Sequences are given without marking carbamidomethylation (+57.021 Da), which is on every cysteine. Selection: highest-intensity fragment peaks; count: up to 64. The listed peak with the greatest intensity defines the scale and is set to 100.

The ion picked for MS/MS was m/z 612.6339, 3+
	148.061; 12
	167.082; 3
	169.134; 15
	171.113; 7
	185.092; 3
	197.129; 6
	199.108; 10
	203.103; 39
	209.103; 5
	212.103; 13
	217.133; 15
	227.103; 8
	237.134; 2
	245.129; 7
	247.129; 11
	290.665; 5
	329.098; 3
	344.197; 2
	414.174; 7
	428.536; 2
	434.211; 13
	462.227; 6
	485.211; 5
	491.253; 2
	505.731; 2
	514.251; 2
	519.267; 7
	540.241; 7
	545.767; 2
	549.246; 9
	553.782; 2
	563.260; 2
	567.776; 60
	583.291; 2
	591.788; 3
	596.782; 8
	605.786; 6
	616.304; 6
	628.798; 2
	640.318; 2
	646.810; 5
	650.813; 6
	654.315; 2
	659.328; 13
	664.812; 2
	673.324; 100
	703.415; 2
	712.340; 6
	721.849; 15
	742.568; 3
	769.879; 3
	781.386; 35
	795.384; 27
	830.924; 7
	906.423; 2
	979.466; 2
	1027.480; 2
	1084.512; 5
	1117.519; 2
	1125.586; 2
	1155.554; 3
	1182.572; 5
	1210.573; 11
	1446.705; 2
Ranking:
- GRERYNFPNPNPFVE [99%]
Molecular formula: C83H118N24O24 | Error: +2.6 ppm | Matched intensity: 51% | Bonds covered: 7 of 14 | Observed mass: 1834.880 Da | Stretches of unproven order: G1-F7, P8-N9
Peak assignments: 148.061 = y1 | 212.103 = int PN | 217.133 = int FP-CO | 245.129 = int FP | 247.129 = y2 | 344.197 = int PFV | 434.211 = int RYN | 462.227 = b7++ | 491.253 = y4 | 563.260 = int ERYN | 567.776 = b9++ | 616.304 = b10++ | 664.812 = b11-NH3++ | 673.324 = b11++ | 721.849 = b12++ | 795.384 = b13++ | 906.423 = b7-NH3 | 1117.519 = b9-NH3

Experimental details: No protease step here; the peptides were measured undigested. The mass spectrometer was Q Exactive.